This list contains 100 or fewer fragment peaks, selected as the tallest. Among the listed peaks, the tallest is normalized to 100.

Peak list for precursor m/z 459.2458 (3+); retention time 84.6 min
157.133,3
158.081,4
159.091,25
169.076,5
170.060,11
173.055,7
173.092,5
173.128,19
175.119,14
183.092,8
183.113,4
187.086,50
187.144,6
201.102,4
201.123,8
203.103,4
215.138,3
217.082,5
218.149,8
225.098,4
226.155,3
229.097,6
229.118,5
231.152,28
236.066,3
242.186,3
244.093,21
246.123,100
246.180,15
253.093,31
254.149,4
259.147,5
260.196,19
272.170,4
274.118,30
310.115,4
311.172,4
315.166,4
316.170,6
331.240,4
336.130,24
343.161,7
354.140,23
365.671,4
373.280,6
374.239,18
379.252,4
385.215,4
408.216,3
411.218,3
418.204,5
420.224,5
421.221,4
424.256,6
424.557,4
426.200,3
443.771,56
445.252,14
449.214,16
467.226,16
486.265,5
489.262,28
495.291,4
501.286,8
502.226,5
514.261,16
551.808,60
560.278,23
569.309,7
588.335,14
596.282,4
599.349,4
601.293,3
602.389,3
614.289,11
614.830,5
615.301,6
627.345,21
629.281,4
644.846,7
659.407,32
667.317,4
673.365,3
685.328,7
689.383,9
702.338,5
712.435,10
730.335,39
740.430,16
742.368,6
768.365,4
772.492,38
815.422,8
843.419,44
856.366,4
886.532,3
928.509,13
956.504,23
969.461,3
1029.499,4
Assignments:
* 159.09 = immonium W
* 187.14 = y3++
* 242.19 = y2-H2O
* 246.12 = a2
* 260.20 = y2
* 274.12 = b2
* 373.28 = y3
* 379.25 = y6++
* 443.77 = y7++
* 501.29 = y8++
* 502.23 = b8++
* 514.26 = int ERVE
* 551.81 = y9++
* 644.85 = y10++
* 886.53 = y7
Likeliest peptide: SWTDERVELLK (firm)
Error: +0.9 ppm
Share of listed intensity explained: 28%
Source protein: GcrA cell cycle regulator (SPO0956, Q5LUU6)
Observed mass: 1374.716 Da
Residues the ladder does not order: R6-E8, L10-K11
Probably mixed in: DHTIFATVDGAVK (3+), giving y2 246.18, b2 253.09, b3 354.14, y4 374.24, b4 467.23, y6 588.34, b5 614.29, b6 685.33, y7 689.38

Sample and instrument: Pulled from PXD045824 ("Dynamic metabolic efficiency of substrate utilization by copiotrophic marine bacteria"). Species in the dataset: Alteromonas macleodii and Ruegeria pomeroyi DSS-3. Sample conditions: strain: DSS-3; material: cells; medium: acetate. The digestion used trypsin. MS used: Orbitrap Fusion.